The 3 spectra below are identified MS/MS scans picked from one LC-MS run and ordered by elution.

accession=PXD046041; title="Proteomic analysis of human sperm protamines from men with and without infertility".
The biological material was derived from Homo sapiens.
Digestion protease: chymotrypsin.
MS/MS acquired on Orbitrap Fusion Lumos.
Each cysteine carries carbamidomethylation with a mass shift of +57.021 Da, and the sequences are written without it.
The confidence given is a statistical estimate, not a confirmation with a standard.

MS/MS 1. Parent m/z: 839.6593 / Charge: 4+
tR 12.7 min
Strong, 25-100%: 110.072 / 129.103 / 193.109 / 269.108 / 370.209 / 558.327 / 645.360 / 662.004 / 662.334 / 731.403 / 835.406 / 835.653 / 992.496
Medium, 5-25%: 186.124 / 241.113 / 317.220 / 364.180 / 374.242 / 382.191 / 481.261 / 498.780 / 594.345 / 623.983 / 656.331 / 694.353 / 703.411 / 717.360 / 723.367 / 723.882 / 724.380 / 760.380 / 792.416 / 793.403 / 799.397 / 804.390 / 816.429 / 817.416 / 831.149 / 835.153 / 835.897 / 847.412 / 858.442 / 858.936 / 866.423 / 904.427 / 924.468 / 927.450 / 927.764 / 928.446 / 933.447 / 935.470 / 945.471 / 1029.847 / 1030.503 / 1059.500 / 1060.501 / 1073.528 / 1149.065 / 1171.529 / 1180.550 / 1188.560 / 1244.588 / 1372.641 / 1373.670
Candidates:
  HMIVIHHKGGQAHHGTQNPSQDQGN(deam)SPSGKGL, probable
  HMIVIHHKGGQAHHGTQNPSQDQ(deam)GNSPSGKGL, outside chance
Localization is not certain.
Molecular formula: C140H219N49O46S
Precursor mass error: +1.7 ppm
Cleavages seen: 23 of 31
Protein match: Semenogelin-2 (SEMG2, Q02383)
Location: 124-155
Annotation (top candidate): 317.220 is y3+ | 374.242 is y4+ | 558.327 is y6+ | 645.360 is y7+ | 760.380 is y8+ | 817.416 is y9+ | 945.471 is y10+ | 1060.501 is y11+ | 1188.560 is y12+ | 1372.641 is y14+ | 1059.500 is y21++ | 1180.550 is y24++ | 1244.588 is y25++ | 1029.847 is y30+++ | 1073.528 is y31+++ | 269.108 is b2+ | 382.191 is b3+ | 481.261 is b4+ | 594.345 is b5+ | 731.403 is b6+ | 498.780 is b8++ | 723.882 is b13++ | 792.416 is b14++ | 935.470 is b17++ | 623.983 is b17+++ | 992.496 is b18++ | 662.004 is b18+++ | 694.353 is b19+++ | 723.367 is b20+++ | 804.390 is b22+++ | 904.427 is b25+++ | 933.447 is b26+++ | 799.397 is y9-H2O+ | 927.450 is y10-H2O+ | 928.446 is y10-NH3+ | 1171.529 is y12-NH3+ | 364.180 is b3-H2O+ | 241.113 is a2+ | 703.411 is a6+ | 835.153 is precursor-H2O++++ | 835.406 is precursor-NH3++++ | 186.124 is int KG | 370.209 is int PSGK | 110.072 is immonium H | 662.334 is b18+++ M+1 | 724.380 is b13++ M+1 | 835.653 is precursor-NH3++++ M+1 | 835.897 is precursor-NH3++++ M+2

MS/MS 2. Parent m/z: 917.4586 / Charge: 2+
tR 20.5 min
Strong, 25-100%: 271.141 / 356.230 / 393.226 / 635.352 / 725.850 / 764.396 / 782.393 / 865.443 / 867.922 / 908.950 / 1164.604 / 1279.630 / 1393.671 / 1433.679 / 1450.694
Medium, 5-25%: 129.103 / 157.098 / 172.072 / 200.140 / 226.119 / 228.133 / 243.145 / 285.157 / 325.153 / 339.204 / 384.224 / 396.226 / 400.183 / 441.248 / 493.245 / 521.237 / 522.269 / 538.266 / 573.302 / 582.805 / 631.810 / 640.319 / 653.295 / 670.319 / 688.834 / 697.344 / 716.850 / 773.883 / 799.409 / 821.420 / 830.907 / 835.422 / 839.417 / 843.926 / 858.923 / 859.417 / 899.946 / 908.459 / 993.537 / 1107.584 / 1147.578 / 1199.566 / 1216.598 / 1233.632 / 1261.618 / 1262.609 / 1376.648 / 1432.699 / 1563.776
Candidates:
  VGNLGNN(deam)GNKTELERAF, secure
Molecular formula: C77H124N24O28
Precursor mass error: +0.5 ppm
Cleavages seen: 15 of 16
Protein match: Serine/arginine-rich splicing factor 3 (SRSF3, P84103)
Location: 14-30
Annotation: 393.226 is y3+ | 522.269 is y4+ | 635.352 is y5+ | 764.396 is y6+ | 865.443 is y7+ | 993.537 is y8+ | 1107.584 is y9+ | 1164.604 is y10+ | 582.805 is y10++ | 1279.630 is y11+ | 640.319 is y11++ | 1393.671 is y12+ | 697.344 is y12++ | 1450.694 is y13+ | 725.850 is y13++ | 1563.776 is y14+ | 782.393 is y14++ | 839.417 is y15++ | 867.922 is y16++ | 157.098 is b2+ | 271.141 is b3+ | 384.224 is b4+ | 441.248 is b5+ | 670.319 is b7+ | 1199.566 is b12+ | 799.409 is b15++ | 1147.578 is y10-NH3+ | 1261.618 is y11-H2O+ | 1262.609 is y11-NH3+ | 631.810 is y11-NH3++ | 1376.648 is y12-NH3+ | 688.834 is y12-NH3++ | 1433.679 is y13-NH3+ | 716.850 is y13-H2O++ | 773.883 is y14-NH3++ | 830.907 is y15-NH3++ | 858.923 is y16-H2O++ | 859.417 is y16-NH3++ | 538.266 is b6-NH3+ | 653.295 is b7-NH3+ | 129.103 is a2+ | 243.145 is a3+ | 356.230 is a4+ | 908.459 is precursor-H2O++ | 908.950 is precursor-NH3++ | 172.072 is int GN | 200.140 is int NL-CO | 228.133 is int NL | 285.157 is int GNL | 400.183 is int LGNN(deam)

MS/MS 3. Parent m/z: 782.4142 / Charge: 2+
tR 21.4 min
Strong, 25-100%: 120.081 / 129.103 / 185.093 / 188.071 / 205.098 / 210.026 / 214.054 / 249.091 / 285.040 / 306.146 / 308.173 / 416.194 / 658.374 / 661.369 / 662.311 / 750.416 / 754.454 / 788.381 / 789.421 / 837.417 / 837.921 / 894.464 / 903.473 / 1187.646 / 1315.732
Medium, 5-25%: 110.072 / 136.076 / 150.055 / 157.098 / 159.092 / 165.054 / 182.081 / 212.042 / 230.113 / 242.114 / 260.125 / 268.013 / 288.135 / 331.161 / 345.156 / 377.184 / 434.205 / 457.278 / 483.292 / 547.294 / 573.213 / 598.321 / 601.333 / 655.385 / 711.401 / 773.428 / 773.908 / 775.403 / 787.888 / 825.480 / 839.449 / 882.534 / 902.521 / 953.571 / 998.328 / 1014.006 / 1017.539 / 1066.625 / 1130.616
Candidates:
  TM(ox)KGLDIQKVAGTW, secure
Molecular formula: C69H114N18O21S
Precursor mass error: +0.8 ppm
Cleavages seen: 11 of 13
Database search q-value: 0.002
Protein match: Beta-lactoglobulin (LGB, P02754)
Location: 22-35
Peptide ends: one end was not made by the enzyme
Annotation: 205.098 is y1+ | 306.146 is y2+ | 661.369 is y6+ | 789.421 is y7+ | 902.521 is y8+ | 1017.539 is y9+ | 1187.646 is y11+ | 1315.732 is y12+ | 658.374 is y12++ | 249.091 is b2+ | 377.184 is b3+ | 434.205 is b4+ | 547.294 is b5+ | 662.311 is b6+ | 775.403 is b7+ | 903.473 is b8+ | 1130.616 is b10+ | 601.333 is b11++ | 288.135 is y2-H2O+ | 345.156 is y3-H2O+ | 185.093 is b2-CH4SO+ | 416.194 is b4-H2O+ | 483.292 is b5-CH4SO+ | 598.321 is b6-CH4SO+ | 711.401 is b7-CH4SO+ | 1066.625 is b10-CH4SO+ | 750.416 is precursor-CH4SO++ | 773.908 is precursor-NH3++ | 230.113 is int AGT | 159.092 is immonium W